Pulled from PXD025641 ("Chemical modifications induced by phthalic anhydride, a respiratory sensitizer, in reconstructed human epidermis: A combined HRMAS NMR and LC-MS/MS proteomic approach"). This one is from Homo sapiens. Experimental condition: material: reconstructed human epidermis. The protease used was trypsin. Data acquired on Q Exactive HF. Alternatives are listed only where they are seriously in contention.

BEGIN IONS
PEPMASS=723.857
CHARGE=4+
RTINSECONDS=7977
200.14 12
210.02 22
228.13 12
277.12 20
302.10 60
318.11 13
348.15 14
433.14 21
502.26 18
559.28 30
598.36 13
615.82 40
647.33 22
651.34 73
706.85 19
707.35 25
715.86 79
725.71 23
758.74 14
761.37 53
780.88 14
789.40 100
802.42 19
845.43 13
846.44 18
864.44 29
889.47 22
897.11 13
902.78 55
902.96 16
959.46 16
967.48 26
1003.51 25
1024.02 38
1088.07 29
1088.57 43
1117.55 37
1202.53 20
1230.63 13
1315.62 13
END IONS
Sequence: GEDGEMVKLENLFEALNNKNC(cam)QALR (firm, 99%)
Molecular formula: C121H198N36O42S2
Cleavages seen: 19 of 24
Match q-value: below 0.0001
Protein match: Caspase-14 (CASP14, P31944)
Location: 97-121
Taxon: Homo sapiens
Residues the ladder does not order: G1-E2, C21-R25
Peak identities: 789.40 y13++; 715.86 y12++; 651.34 y11++; 302.10 b3; 902.78 y23+++; 761.37 y6; 1088.57 y18++ 13C; 615.82 y10++; 1024.02 y17++; 1117.55 y9; 559.28 y9++; 1088.07 y18++; 864.44 y22+++; 967.48 y16++; 707.35 y12-NH3++; 1003.51 y8; 725.71 y18+++; 889.47 y7; 647.33 y5; 433.14 int. DGEM; 277.12 int. FE; 1202.53 b11; 706.85 y12-H2O++; 802.42 y20+++; 502.26 y8++; 902.96 y15++; 348.15 int. FEA; 780.88 y13-NH3++; 758.74 y19+++; 318.11 int. GEM; 845.43 y21+++; 1230.63 y10; 1315.62 b12; 228.13 int. NL; 200.14 int. NL-CO